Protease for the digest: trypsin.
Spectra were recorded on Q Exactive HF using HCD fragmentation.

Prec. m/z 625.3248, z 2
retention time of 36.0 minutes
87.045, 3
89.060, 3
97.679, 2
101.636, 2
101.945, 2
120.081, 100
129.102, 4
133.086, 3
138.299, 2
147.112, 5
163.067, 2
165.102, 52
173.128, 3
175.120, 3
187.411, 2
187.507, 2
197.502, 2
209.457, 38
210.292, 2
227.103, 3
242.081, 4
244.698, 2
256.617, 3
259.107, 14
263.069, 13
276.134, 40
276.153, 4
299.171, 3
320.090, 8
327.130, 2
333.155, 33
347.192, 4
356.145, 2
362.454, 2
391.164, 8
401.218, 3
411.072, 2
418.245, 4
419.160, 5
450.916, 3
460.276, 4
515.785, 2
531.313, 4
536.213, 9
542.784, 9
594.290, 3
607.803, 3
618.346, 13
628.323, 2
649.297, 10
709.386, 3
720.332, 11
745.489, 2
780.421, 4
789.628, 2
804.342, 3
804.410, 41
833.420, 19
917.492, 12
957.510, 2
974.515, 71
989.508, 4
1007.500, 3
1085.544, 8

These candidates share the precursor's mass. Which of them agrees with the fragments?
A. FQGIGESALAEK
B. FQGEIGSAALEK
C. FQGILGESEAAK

A
Series b and y, matched ions: 11 for A, 9 for B and 6 for C.

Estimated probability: 99%
Peak assignments:
mz,ion
147.112,y1+ +K
276.153,y2+ +E
347.192,y3+ +A
460.276,y4+ +L
531.313,y5+ +A
618.346,y6+ +S
804.410,y8+ +GE
917.492,y9+ +I
974.515,y10+ +G
276.134,b2+ +FQ
333.155,b3+ +G
129.102,y1-H2O+
542.784,y11-H2O++
259.107,b2-NH3+
299.171,int QGI
120.081,imm F